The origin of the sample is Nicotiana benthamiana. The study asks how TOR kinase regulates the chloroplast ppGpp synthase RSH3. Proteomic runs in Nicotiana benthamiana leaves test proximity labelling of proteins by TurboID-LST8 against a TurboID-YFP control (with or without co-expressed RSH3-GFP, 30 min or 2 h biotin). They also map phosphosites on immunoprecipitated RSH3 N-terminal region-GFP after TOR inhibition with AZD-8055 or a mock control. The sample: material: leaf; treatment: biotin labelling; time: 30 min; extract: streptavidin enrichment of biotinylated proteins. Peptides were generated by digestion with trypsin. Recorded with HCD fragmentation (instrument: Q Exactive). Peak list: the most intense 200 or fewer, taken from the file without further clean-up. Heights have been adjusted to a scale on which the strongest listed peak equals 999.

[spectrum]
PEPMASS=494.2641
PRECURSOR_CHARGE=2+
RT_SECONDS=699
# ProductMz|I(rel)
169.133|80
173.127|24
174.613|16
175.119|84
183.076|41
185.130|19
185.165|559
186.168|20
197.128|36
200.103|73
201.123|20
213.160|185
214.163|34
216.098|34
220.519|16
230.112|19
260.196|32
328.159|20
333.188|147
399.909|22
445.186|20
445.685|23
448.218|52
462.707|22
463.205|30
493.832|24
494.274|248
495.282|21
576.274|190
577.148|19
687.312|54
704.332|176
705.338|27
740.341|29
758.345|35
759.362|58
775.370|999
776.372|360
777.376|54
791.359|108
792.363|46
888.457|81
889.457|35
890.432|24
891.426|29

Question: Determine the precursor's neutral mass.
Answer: By the relation M = (m/z − 1.00728) × 2, M is 986.514 Da.

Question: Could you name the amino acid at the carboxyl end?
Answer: Arginine [R].

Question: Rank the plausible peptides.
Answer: {"VIAQQDGTR": "99%"}

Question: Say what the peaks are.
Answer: y1 at 175.119 | int. IA at 185.130 | a2 at 185.165 | a2 13C at 186.168 | int. AQ at 200.103 | b2 at 213.160 | b2 13C at 214.163 | y4-NH3++ at 216.098 | int. AQQ at 328.159 | y3 at 333.188 | y4 at 448.218 | y5 at 576.274 | y6-NH3 at 687.312 | y6 at 704.332 | y6 13C at 705.338 | y7-NH3 at 758.345 | y7 at 775.370 | y7 13C at 776.372 | y7 13C2 at 777.376 | y8 at 888.457 | y8 13C at 889.457